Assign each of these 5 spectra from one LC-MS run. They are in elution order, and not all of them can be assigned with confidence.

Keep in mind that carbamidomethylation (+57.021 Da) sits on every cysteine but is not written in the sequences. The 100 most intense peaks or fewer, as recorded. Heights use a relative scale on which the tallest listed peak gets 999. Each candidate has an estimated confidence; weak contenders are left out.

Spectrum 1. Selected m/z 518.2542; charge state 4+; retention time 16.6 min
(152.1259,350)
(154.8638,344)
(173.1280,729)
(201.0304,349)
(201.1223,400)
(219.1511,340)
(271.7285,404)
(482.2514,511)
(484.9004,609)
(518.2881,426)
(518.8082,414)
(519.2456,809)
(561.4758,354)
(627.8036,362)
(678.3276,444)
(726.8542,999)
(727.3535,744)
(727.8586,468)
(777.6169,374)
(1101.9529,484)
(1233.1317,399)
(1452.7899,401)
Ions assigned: 482.25 -> y8++; 678.33 -> y12++; 726.85 -> y13++; 484.90 -> y13+++; 201.12 -> b2; 173.13 -> a2; 727.35 -> y13++ M+1; 727.86 -> y13++ M+2
Assignment: VTSGTTAPSSSMHDHVITNK - 60%; or something unlisted - 40%

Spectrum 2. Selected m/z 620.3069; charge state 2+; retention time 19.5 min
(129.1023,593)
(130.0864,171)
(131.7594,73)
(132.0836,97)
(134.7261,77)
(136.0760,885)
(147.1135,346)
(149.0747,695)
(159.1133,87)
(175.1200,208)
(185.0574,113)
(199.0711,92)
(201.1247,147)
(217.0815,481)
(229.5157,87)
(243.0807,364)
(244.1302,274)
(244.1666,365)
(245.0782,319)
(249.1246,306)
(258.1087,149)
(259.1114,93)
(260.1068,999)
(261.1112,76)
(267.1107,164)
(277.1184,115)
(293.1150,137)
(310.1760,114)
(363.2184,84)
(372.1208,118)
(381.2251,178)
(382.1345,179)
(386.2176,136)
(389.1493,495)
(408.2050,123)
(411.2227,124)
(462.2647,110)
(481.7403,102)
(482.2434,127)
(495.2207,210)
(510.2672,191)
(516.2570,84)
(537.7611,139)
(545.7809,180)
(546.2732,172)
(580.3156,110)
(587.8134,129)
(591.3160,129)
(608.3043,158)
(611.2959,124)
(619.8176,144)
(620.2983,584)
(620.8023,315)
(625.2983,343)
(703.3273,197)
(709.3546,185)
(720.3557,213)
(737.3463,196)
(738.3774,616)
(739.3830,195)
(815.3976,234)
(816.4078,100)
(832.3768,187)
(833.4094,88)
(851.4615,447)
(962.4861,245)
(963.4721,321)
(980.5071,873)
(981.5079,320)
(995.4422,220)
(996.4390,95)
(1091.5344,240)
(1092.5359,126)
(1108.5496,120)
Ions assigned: 147.11 -> y1; 244.17 -> y2; 381.23 -> y3; 510.27 -> y4; 625.30 -> y5; 738.38 -> y6; 851.46 -> y7; 980.51 -> y8; 1108.55 -> y9; 260.11 -> b2; 389.15 -> b3; 129.10 -> y1-H2O; 130.09 -> y1-NH3; 962.49 -> y8-H2O; 963.47 -> y8-NH3; 482.24 -> y8-NH3++; 1091.53 -> y9-NH3; 545.78 -> y9-H2O++; 546.27 -> y9-NH3++; 243.08 -> b2-NH3; 372.12 -> b3-NH3; 611.30 -> precursor-H2O++; 258.11 -> int. QE; 267.11 -> int. EH; 382.13 -> int. DEH; 495.22 -> int. IDEH; 261.11 -> b2 M+1; 739.38 -> y6 M+1; 981.51 -> y8 M+1; 1092.54 -> y9-NH3 M+1
Assignment: MQEIIDEHPK - 99%
Mass error: +2.2 ppm
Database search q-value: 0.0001
Probably co-isolated: DEYEYETYK [z=2] - 245.08 -> b2; 310.18 -> y2; 411.22 -> y3; 703.33 -> y5; 832.38 -> y6; 995.44 -> y7

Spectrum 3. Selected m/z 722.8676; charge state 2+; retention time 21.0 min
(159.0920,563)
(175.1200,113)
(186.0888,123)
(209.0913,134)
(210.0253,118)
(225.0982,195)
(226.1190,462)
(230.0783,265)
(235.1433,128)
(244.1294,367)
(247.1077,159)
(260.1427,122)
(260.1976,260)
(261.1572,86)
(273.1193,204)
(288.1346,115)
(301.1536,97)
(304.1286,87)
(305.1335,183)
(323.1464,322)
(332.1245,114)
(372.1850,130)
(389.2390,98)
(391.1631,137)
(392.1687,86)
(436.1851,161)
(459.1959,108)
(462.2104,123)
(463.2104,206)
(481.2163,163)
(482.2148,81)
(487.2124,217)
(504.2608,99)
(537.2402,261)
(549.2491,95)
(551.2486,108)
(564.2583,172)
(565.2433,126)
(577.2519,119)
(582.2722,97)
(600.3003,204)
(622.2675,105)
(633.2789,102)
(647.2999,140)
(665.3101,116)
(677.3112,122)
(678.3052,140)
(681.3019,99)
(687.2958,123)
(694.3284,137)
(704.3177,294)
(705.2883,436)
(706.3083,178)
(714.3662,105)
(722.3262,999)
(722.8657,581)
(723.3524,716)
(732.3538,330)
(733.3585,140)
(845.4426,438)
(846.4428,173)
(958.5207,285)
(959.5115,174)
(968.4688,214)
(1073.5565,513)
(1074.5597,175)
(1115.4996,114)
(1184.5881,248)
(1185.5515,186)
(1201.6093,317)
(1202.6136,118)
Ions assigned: 260.20 -> y2; 389.24 -> y3; 504.26 -> y4; 732.35 -> y6; 845.44 -> y7; 958.52 -> y8; 1073.56 -> y9; 1201.61 -> y10; 244.13 -> b2; 372.19 -> b3; 487.21 -> b4; 600.30 -> b5; 1185.55 -> b10; 1184.59 -> y10-NH3; 226.12 -> b2-H2O; 714.37 -> precursor-NH3++; 722.87 -> precursor++; 733.36 -> y6 M+1; 846.44 -> y7 M+1; 1074.56 -> y9 M+1; 1202.61 -> y10 M+1
Assignment: DKQDIINNDELK - 99%
Mass error: +0.1 ppm
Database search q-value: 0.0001

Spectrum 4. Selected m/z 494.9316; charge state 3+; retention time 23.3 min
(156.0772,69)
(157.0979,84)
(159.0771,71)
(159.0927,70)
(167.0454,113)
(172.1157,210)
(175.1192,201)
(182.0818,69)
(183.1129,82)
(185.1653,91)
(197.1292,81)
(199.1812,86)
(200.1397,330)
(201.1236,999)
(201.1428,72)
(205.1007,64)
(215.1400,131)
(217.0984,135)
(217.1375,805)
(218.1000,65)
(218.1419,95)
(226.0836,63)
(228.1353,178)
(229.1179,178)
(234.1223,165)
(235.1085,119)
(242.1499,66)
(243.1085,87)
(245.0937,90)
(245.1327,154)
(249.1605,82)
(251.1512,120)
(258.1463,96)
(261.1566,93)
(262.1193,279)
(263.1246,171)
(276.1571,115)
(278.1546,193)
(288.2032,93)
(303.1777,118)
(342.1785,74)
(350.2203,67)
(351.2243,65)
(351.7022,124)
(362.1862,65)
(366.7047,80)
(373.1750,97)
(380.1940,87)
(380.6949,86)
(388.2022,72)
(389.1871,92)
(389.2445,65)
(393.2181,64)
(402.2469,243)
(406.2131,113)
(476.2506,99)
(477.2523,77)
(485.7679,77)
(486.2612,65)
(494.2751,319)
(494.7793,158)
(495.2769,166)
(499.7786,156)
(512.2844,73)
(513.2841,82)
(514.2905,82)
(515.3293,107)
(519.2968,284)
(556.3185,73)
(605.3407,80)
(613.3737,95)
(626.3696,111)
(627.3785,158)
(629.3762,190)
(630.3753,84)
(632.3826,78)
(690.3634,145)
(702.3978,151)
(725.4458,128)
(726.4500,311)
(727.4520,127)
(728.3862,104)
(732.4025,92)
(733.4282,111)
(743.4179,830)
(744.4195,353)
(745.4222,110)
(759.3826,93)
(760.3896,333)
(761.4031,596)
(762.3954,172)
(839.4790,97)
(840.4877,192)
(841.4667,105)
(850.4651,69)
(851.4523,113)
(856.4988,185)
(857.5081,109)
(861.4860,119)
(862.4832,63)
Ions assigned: 278.15 -> y2; 406.21 -> y3; 519.30 -> y4; 632.38 -> y5; 733.43 -> y6; 861.49 -> y7; 499.78 -> y8++; 556.32 -> y9++; 243.11 -> b2; 388.20 -> y3-H2O; 389.19 -> y3-NH3; 226.08 -> b2-NH3; 862.48 -> y7 M+1
Assignment: NQELHQTIIQMK - 90%
Mass error: +4.7 ppm
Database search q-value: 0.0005

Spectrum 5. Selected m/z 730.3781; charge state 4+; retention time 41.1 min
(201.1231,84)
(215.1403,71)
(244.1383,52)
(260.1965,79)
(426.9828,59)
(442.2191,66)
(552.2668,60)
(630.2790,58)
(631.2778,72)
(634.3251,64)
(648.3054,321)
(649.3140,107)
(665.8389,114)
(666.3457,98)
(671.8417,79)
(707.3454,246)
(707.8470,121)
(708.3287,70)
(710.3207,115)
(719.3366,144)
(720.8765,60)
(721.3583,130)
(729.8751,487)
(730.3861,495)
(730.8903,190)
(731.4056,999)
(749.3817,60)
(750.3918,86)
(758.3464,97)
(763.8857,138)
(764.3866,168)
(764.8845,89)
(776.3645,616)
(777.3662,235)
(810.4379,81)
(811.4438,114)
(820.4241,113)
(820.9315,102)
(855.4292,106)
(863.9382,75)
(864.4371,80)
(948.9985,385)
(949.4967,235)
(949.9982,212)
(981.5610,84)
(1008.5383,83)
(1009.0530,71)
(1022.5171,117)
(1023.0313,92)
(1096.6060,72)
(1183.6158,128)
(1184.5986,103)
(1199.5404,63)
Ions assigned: 648.31 -> y6; 719.34 -> y7; 776.36 -> y8; 1022.52 -> y10; 215.14 -> b2; 710.32 -> b6; 707.35 -> b13++; 763.89 -> b14++; 820.42 -> b15++; 863.94 -> b16++; 949.00 -> b18++; 810.44 -> b24+++; 244.14 -> y2-H2O; 631.28 -> y6-NH3; 758.35 -> y8-H2O; 855.43 -> b16-NH3++; 201.12 -> int. IS; 649.31 -> y6 M+1; 707.85 -> b13++ M+1; 764.39 -> b14++ M+1; 764.88 -> b14++ M+2; 777.37 -> y8 M+1; 820.93 -> b15++ M+1; 864.44 -> b16++ M+1; 949.50 -> b18++ M+1; 950.00 -> b18++ M+2
Assignment: LTHDQDPDVALHAIISLGFVGAGTNNSR - 90%
Mass error: +5.2 ppm
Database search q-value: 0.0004

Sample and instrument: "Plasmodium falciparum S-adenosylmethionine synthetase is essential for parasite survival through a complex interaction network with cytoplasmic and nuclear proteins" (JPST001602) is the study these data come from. The study characterises S-adenosylmethionine synthetase (PfSAMS) of Plasmodium falciparum with a conditional knockdown and proximity-dependent biotin identification (BioID). Parasite lines expressing PfSAMS fused to GFP-BirA were biotin-labelled, and biotinylated proteins from schizonts or gametocytes were enriched on streptavidin and compared with controls to define the PfSAMS interaction network. The sample: organism: Plasmodium falciparum; strain: NF54; extract: streptavidin pull-down of biotinylated proteins; method: nanoLC-MS/MS Orbitrap Exploris 480 DDA positive mode. The protein sample was treated with trypsin for digestion. Peptides were fragmented with HCD.